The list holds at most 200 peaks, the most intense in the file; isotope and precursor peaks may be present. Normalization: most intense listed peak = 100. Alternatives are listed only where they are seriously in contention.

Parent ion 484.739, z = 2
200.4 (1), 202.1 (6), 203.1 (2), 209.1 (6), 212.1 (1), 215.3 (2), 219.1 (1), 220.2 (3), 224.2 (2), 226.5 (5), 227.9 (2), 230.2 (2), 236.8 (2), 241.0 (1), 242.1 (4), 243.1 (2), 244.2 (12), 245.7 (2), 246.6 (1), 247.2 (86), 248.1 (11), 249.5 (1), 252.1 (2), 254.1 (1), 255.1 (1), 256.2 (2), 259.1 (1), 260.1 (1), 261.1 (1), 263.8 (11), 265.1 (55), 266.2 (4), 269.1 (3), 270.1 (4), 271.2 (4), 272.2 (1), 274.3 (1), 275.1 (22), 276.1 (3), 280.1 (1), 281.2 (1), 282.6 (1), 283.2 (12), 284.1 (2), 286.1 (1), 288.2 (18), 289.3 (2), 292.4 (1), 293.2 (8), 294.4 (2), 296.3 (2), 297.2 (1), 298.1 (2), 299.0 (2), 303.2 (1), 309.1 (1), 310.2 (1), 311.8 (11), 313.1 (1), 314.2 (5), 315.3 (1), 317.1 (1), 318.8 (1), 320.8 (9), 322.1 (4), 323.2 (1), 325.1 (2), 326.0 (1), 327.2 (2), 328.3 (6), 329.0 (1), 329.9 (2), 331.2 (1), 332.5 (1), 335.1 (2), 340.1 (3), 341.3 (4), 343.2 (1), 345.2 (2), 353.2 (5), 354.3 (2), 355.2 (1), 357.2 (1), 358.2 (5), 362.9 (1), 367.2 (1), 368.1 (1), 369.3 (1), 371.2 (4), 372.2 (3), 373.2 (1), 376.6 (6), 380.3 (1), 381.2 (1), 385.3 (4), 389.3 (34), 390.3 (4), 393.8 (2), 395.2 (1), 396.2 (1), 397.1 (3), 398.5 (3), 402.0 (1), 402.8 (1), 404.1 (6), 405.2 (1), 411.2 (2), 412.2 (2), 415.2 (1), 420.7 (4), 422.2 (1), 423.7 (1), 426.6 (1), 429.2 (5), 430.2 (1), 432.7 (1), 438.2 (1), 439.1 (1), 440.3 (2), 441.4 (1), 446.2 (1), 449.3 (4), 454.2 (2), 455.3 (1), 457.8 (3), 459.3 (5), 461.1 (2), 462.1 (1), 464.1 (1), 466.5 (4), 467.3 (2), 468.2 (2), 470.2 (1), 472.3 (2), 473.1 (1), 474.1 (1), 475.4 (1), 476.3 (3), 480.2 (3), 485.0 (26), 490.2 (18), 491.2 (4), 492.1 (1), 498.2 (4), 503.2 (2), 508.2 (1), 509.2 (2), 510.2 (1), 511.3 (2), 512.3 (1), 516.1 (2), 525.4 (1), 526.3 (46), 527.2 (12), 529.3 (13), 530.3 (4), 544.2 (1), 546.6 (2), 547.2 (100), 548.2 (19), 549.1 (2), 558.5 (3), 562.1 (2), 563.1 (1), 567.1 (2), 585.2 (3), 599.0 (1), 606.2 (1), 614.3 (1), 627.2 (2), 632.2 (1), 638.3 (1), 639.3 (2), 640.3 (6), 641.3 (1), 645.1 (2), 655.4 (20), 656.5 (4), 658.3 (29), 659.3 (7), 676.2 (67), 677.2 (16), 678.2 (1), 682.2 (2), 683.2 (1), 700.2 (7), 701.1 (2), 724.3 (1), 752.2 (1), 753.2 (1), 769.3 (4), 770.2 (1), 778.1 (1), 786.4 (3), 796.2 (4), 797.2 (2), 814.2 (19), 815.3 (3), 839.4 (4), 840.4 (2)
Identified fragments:
y2	288.2
y3	389.3
y4	490.2
y5	547.2
y6	676.2
y7	839.4
b2	293.2
y5-H2O	529.3
y6-H2O	658.3
b2-H2O	275.1
b3-H2O	404.1
a2	265.1
y3 isotope	390.3
b3-H2O isotope	405.2
y4 isotope	491.2
y5 isotope	548.2
y6 isotope	677.2
y7 isotope	840.4
Matches:
- EYEGTTLR - confident
Monoisotopic mass: 967.4611 Da
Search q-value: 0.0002
Taxon: Bacillus subtilis
Residues the ladder does not order: L7-R8

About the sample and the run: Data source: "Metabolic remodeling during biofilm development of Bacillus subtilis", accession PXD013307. Sample species: Bacillus subtilis subsp. subtilis NCIB 3610 = ATCC 6051 = DSM 10. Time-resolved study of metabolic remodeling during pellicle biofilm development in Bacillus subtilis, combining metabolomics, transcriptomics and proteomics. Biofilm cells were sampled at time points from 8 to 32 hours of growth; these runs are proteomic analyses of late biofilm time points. enzyme=trypsin. Fragmentation | HCD. Fragment masses are of low resolution, good to about 0.5 m/z.